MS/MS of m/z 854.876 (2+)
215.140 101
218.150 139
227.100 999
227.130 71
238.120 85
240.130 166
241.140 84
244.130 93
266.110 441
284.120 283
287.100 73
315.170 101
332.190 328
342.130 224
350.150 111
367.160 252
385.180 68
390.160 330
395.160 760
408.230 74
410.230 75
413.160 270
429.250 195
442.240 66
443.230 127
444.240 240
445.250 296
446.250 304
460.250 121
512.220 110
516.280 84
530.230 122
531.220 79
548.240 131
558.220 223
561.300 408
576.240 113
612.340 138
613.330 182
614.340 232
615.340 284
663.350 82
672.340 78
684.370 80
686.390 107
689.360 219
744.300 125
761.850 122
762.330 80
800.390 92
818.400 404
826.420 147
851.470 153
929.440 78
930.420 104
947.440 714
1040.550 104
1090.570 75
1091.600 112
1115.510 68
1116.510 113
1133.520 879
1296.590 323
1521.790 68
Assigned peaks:
218.150 y2
332.190 y3
460.250 y4
561.300 y5
689.360 y6
818.400 y7
947.440 y8
1133.520 y9
1296.590 y10
761.850 y12^2
284.120 b3
413.160 b4
576.240 b5
315.170 y3-NH3
442.240 y4-H2O
443.230 y4-NH3
672.340 y6-NH3
800.390 y7-H2O
929.440 y8-H2O
930.420 y8-NH3
1115.510 y9-H2O
1116.510 y9-NH3
266.110 b3-H2O
395.160 b4-H2O
558.220 b5-H2O
744.300 b6-H2O
350.150 int(YW)
Proposed peptides: {"EGPEYWEEQTQNAK": "99%"}
Modifications: none
Elemental formula: C74H105N19O28
Calculated mass: 1707.7376 Da
Bonds covered: 11 of 13
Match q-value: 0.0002
Protein: Mature alpha chain of major histocompatibility complex class I antigen (RT1.A3(0), O02938)
Protein positions: 55-68
Taxon: Rattus norvegicus
Neutral mass: 1707.737 Da
Residues the ladder does not order: E1-G2, A13-K14

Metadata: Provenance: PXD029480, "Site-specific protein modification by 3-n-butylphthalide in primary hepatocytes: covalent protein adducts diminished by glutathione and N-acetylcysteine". The sample is from Rattus norvegicus. For digestion, trypsin was used. Acquisition was done on Q Exactive HF-X.